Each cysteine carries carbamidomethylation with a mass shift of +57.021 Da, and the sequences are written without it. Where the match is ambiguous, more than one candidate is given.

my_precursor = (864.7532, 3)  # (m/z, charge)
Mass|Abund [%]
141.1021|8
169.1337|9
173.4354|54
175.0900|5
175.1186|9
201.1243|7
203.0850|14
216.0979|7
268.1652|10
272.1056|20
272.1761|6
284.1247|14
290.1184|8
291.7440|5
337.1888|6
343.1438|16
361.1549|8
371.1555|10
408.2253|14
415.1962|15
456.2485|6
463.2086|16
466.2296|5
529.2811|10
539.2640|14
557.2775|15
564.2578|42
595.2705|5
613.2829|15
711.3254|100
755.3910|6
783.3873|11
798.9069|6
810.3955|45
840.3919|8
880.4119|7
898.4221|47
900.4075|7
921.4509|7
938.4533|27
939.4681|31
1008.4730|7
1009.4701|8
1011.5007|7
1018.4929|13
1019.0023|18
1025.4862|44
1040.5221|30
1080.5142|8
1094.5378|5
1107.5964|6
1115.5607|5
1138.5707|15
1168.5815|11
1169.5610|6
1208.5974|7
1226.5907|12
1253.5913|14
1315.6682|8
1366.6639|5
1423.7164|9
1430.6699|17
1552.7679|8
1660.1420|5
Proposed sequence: AMSAPVPGESLEGLDLSQVFTCQR, very high, 99%
Elemental formula: C110H178N30O38S2
Calculated mass: 2591.2360 Da
Intensity explained: 64%
Bonds covered: 17 of 23
Protein: RIMS-binding protein 3 (Rimbp3, Q3V0F0)
Residues: 428-451
Organism: Mus musculus
Neutral mass: 2591.238 Da
Labelled peaks: 175.0900 = a2 | 175.1186 = y1 | 201.1243 = internal SL | 203.0850 = b2 | 216.0979 = internal SQ | 268.1652 = internal APV | 272.1056 = b3-H2O | 284.1247 = internal PGE | 290.1184 = b3 | 343.1438 = b4-H2O | 361.1549 = b4 | 371.1555 = internal PGES | 463.2086 = y3 | 529.2811 = a6 | 539.2640 = b6-H2O | 557.2775 = b6 | 564.2578 = y4 | 613.2829 = internal PGESLE | 711.3254 = y5 | 810.3955 = y6 | 840.3919 = b9 | 938.4533 = y7 | 1008.4730 = y8-NH3 | 1009.4701 = y8-NH3 M+1 | 1018.4929 = y18++ | 1019.0023 = y18++ M+1 | 1025.4862 = y8 | 1040.5221 = b11 | 1138.5707 = y9 | 1169.5610 = b12 | 1226.5907 = b13 | 1253.5913 = y10 | 1366.6639 = y11 | 1423.7164 = y12 | 1552.7679 = y13

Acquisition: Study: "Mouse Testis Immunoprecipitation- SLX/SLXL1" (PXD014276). Species of origin: Mus musculus. Sample conditions: material: testis lysate; treatment: SLX/SLXL1 antibody immunoprecipitation. Proteins were proteolysed with trypsin. The fragmentation method was HCD.